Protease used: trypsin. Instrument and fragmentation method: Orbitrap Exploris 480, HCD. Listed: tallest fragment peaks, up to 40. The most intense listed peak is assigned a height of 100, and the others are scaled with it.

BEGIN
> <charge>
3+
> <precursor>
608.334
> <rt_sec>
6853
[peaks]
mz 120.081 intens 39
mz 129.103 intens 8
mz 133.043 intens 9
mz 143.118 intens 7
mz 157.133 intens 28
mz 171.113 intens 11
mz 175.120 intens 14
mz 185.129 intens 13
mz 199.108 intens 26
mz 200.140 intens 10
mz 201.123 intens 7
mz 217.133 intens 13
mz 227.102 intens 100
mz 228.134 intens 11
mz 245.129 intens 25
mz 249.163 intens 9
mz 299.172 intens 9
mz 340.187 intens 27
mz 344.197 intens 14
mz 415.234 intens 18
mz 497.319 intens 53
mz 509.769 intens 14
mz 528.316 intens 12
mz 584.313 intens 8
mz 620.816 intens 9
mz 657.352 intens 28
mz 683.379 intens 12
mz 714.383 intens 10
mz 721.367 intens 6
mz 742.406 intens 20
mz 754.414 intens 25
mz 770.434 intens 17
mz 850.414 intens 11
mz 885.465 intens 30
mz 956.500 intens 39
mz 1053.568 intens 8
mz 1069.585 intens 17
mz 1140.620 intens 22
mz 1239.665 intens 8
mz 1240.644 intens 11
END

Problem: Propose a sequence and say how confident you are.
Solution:
1. PEIPFVALADLC(cam)PPKR, confident

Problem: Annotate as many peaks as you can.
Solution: imm F (120.081); imm C(cam) (133.043); VA-28 internal (143.118); AL-28 internal (157.133); VA internal (171.113); y1 (175.120); AL internal (185.129); a2 (199.108); PF-28 internal (217.133); b2 (227.102); PF internal (245.129); y4^2 (249.163); b3 (340.187); PFV internal (344.197); PFVA internal (415.234); y4 (497.319); PFVAL internal (528.316); b5 (584.313); y5 (657.352); b6 (683.379); y13^2 (742.406); b7 (754.414); y6 (770.434); y7 (885.465); y8 (956.500); b10 (1053.568); y9 (1069.585); y10 (1140.620)

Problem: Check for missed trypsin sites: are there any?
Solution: 1; cleavage was missed after K15.

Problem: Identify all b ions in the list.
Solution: b2, b3, b5, b6, b7 and b10.

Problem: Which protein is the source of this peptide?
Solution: Type I restriction-modification system specificity subunit (hsdSp11, Q1M6T9, Rhizobium johnstonii), residues 2 to 17.